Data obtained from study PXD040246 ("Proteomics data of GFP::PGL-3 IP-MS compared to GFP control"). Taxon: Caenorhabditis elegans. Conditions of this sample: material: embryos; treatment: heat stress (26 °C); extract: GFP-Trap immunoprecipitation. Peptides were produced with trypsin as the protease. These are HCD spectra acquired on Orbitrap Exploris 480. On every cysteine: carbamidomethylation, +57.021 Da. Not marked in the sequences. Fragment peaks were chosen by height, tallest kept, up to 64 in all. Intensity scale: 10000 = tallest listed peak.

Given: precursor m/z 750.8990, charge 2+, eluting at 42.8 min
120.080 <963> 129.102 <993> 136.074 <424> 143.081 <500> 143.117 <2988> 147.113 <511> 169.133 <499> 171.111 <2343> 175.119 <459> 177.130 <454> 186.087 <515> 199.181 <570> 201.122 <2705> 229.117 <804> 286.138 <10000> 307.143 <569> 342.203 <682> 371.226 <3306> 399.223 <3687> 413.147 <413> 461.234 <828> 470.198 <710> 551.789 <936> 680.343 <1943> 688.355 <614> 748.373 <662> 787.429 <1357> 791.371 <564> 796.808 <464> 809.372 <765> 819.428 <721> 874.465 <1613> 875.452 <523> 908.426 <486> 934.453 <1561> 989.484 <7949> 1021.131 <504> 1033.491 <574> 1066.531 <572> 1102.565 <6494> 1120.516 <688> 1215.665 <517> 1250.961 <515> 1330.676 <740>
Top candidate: AVDIIN[+0.9840]SVNLDQAK
Conf.: confident
Modifications: deamidation on N6 | Calculated monoisotopic mass: 1499.7831 Da | Precursor mass error: +0.2 ppm | Matched intensity: 75% | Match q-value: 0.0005 | Protein: RRM domain-containing protein (hrpr-1, Q9NLD1) | Protein positions: 94-107 | Precursor neutral mass: 1499.783 Da | Order taken from the database: A1-V2, N9-L10, D11-A13
Fragment assignments: 147.11: y1, 461.23: y4, 688.36: y6, 787.43: y7, 874.47: y8, 989.48: y9, 1102.57: y10, 551.79: y10^2, 1215.67: y11, 1330.68: y12, 171.11: b2, 286.14: b3, 399.22: b4, 129.10: y1-18, 201.12: y2-17, 143.12: a2, 371.23: a4, 229.12: int. DI, 342.20: int. DII